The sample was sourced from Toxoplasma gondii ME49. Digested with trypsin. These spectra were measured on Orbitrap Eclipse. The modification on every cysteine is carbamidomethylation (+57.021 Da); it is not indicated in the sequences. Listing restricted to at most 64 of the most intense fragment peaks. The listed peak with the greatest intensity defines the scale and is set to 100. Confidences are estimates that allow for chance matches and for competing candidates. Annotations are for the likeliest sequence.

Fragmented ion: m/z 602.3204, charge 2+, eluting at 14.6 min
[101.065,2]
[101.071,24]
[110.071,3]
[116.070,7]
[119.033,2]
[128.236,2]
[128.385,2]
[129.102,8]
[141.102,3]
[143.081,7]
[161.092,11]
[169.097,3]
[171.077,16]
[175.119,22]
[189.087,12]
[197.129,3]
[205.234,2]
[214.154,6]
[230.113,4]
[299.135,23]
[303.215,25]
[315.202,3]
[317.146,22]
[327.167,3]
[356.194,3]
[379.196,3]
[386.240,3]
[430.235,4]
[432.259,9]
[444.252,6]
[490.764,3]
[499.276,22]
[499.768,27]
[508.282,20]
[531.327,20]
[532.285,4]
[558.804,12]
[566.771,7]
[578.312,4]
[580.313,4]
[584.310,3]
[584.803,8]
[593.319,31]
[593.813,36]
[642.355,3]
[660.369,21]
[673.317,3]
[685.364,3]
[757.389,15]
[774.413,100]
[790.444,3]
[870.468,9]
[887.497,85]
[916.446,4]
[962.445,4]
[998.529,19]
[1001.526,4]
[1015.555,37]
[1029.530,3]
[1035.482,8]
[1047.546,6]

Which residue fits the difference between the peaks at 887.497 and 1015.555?
A residue mass of 128.059, that of glutamine (Q), matches the observed gap of 128.058.

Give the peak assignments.
y1 +R (175.119); y2 +K (303.215); y3 +E (432.259); y4 +V (531.327); y5 +E (660.369); y6 +N (774.413); y7 +L (887.497); y7 2+ (444.252); y8 +Q (1015.555); y8 2+ (508.282); y9 2+ +T (558.804); b2 +ST (189.087); b3 +Q (317.146); b4 +L (430.235); b6 +NE (673.317); b9 +VEK (1029.530); y5-H2O (642.355); y6-NH3 (757.389); y6-NH3 2+ (379.196); y7-NH3 (870.468); y8-NH3 (998.529); y8-H2O 2+ (499.276); y8-NH3 2+ (499.768); b2-H2O (171.077); b3-H2O (299.135); a2 (161.092); a9 (1001.526); p-H2O 2+ (593.319); p-NH3 2+ (593.813); internal TQ (230.113); internal QLN (356.194); immonium Q (101.071)

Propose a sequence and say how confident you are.
STQLNEVEKR, probability 99%